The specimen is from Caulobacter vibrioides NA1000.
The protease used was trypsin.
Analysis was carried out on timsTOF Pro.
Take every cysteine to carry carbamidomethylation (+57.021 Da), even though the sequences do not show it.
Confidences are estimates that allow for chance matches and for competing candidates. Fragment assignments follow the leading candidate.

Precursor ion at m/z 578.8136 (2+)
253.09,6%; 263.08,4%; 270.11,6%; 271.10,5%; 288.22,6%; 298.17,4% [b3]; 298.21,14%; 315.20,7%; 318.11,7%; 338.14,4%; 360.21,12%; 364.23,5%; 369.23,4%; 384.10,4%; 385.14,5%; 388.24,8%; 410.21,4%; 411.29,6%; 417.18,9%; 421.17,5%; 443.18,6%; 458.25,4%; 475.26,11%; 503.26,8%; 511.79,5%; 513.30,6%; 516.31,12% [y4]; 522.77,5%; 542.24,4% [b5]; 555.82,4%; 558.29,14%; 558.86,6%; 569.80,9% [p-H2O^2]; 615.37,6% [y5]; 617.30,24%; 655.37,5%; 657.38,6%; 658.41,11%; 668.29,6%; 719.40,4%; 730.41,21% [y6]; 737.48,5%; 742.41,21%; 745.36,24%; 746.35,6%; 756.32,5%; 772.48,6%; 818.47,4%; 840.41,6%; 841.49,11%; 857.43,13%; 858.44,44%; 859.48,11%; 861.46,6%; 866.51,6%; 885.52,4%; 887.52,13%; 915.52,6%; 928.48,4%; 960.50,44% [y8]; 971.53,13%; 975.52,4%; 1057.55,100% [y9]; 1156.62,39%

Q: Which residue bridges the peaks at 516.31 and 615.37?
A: The step is 99.06; valine (V) has residue mass 99.07 and matches it.

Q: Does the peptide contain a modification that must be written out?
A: No, there is none to report.

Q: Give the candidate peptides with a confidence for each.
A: VPTEDVVEIR
Estimated confidence: near certain, 99%

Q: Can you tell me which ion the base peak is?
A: The peak at m/z 1057.55 belongs to y9, i.e. the last 9 residues (PTEDVVEIR), charge 1+.

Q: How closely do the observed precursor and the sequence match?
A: The calculated value is m/z 578.8141, and the resulting error is -0.8 ppm.